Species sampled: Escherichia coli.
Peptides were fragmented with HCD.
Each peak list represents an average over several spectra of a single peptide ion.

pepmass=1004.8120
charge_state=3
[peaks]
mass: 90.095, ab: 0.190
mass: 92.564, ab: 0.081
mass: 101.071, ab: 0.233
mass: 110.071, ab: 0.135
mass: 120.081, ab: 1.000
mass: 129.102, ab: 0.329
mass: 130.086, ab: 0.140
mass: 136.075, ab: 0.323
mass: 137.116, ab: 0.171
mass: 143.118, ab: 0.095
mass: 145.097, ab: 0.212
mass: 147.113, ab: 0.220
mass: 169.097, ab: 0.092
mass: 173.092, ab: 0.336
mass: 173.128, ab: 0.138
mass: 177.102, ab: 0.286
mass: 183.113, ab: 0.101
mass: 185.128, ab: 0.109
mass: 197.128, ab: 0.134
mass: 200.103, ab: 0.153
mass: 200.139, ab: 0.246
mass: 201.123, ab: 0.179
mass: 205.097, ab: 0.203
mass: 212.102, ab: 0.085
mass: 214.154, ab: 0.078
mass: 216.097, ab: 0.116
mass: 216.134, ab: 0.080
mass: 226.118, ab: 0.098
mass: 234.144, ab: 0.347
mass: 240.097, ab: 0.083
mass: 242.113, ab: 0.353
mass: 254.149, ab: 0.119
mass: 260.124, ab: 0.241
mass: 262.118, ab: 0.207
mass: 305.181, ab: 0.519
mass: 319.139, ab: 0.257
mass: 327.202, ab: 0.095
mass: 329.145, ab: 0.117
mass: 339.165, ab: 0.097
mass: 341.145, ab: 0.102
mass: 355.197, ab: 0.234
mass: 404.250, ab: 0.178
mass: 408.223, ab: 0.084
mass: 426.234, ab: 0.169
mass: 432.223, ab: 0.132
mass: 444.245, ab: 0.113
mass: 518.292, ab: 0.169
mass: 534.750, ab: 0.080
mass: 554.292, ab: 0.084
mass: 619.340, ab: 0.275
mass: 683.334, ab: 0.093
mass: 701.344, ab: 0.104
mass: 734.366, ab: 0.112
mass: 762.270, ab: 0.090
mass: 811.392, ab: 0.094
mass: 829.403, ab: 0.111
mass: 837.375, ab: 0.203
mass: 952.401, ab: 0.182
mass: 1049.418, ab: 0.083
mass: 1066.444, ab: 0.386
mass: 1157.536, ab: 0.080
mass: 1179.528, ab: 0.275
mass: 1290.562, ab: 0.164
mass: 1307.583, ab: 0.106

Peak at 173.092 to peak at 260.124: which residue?
The step is 87.032; serine (S) has residue mass 87.032 and matches it.

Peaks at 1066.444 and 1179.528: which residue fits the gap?
Gap of 113.084 observed, consistent with residue mass 113.084 for leucine or isoleucine (L/I).

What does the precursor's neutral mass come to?
From (m/z − 1.00728) × 3 we get 3011.414 Da.

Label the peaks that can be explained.
101.071 [imm(Q)] | 120.081 [imm(F)] | 129.102 [y1-H2O] | 130.086 [y1-NH3] | 145.097 [a2] | 147.113 [y1] | 173.092 [b2] | 173.128 [internal SL-CO] | 177.102 [internal GF-CO] | 183.113 [internal SL-H2O] | 185.128 [internal LA] | 200.103 [internal AQ] | 201.123 [internal SL] | 205.097 [internal GF] | 216.097 [internal TN] | 216.134 [y2-H2O] | 234.144 [y2] | 242.113 [b3-H2O] | 260.124 [b3] | 262.118 [internal FN] | 305.181 [y3] | 319.139 [internal GFN] | 329.145 [internal AQE] | 355.197 [b4-H2O] | 404.250 [y4] | 426.234 [b5-H2O] | 432.223 [internal GFNI] | 444.245 [b5] | 518.292 [y5] | 554.292 [b6-H2O] | 619.340 [y6] | 683.334 [b7-H2O] | 701.344 [b7] | 734.366 [y7] | 811.392 [b9-H2O] | 829.403 [b9] | 837.375 [y8] | 952.401 [y9] | 1049.418 [y10-NH3] | 1066.444 [y10] | 1157.536 [b13-H2O] | 1179.528 [y11] | 1290.562 [y12-NH3] | 1307.583 [y12]

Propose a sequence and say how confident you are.
1. TASLAQEGATSSAVGFNIQLNDCDTNVASK	99%

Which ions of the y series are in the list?
y1, y2, y3, y4, y5, y6, y7, y8, y9, y10, y11 and y12.

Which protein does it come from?
Type-1 fimbrial protein, A chain (fimA, P04128), residues 62 to 91.